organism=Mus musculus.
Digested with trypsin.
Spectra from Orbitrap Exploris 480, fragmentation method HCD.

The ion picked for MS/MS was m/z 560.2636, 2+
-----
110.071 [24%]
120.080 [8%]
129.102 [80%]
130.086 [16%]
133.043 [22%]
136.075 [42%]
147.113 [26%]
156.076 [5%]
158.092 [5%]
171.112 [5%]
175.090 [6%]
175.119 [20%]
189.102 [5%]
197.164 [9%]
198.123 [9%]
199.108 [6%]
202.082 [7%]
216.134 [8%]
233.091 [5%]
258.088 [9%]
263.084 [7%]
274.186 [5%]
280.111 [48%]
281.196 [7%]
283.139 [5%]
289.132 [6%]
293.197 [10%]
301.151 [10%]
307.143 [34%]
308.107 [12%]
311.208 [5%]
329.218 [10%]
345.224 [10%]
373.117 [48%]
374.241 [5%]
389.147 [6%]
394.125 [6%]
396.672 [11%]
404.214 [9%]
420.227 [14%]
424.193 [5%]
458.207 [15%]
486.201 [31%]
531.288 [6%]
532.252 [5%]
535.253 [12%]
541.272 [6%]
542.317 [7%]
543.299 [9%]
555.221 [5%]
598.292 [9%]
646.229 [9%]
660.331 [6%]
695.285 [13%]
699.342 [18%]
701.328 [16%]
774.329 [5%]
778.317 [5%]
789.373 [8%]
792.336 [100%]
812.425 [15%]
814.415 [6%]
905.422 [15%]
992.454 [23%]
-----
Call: C[Carbamidomethyl]FLTGHGAEK, probability 0.95
Modified residues: carbamidomethylation on C1
Mass error: -4.7 ppm
Matched intensity: 31%
Protein's organism: Mus musculus
Measured neutral mass: 1118.513 Da
Order taken from the database: C1-F2, G7-E9
Marked peaks:
  147.113 y1
  404.214 y4
  541.272 y5
  598.292 y6
  699.342 y7
  812.425 y8
  308.107 b2
  129.102 y1-H2O
  130.086 y1-NH3
  133.043 a1
  280.111 a2
  110.071 H immonium
  120.080 F immonium